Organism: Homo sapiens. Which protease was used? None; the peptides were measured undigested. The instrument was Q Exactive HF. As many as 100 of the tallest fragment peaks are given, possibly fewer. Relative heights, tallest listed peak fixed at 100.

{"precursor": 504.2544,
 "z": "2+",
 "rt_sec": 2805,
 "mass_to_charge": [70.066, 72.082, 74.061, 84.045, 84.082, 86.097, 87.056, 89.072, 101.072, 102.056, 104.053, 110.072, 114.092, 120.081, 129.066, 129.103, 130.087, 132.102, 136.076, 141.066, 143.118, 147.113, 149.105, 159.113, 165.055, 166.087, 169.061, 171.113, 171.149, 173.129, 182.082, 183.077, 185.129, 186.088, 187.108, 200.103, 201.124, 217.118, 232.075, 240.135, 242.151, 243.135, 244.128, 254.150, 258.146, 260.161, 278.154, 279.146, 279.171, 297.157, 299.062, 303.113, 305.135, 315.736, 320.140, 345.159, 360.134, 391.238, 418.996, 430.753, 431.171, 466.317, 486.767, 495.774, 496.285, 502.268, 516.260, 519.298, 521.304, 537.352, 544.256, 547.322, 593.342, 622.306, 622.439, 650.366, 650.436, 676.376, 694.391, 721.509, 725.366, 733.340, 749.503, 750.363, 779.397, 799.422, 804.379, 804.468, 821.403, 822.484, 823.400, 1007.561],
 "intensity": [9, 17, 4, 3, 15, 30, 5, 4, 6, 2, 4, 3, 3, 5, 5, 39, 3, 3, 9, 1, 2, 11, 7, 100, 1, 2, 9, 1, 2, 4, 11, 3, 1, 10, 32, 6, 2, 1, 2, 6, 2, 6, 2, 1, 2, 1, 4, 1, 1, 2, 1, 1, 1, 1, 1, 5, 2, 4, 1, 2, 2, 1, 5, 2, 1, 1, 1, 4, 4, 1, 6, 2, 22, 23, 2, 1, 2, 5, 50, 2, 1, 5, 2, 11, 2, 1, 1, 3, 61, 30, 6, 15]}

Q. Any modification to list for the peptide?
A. Modifications to report: none.

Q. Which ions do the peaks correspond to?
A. y1 +K at 147.113, y2 +M at 278.154, y3 +L at 391.238, y4 +Q at 519.298, y5 +C at 622.306, y6 +Q at 750.363, y7 +A at 821.403, b2 +SV at 187.108, b3 +A at 258.146, y1-H2O at 129.103, y1-NH3 at 130.087, y4-NH3 at 502.268, y6-NH3 at 733.340, y7-NH3 at 804.379, b3-H2O at 240.135, a2 at 159.113, int. VA-CO at 143.118, int. VA at 171.113, int. AQ at 200.103, int. QC at 232.075, int. QL at 242.151, int. AQC at 303.113, int. CQL at 345.159, int. QCQ at 360.134, int. AQCQ at 431.171, imm. V at 72.082, imm. Q-NH3 at 84.045, imm. K-NH3 at 84.082, imm. L/I at 86.097, imm. Q at 101.072, imm. M at 104.053

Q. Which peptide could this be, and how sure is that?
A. SVAQCQLMK
Match probability: 99%
Other contenders: none found

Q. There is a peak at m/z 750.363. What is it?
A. Ion y6 is the peak at m/z 750.363: the last 6 residues (QCQLMK), charge 1+.

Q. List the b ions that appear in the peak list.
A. b2 and b3.

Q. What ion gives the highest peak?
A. The peak at m/z 159.113 is assigned to a2, which represents the first 2 residues (SV), charge 1+, minus CO.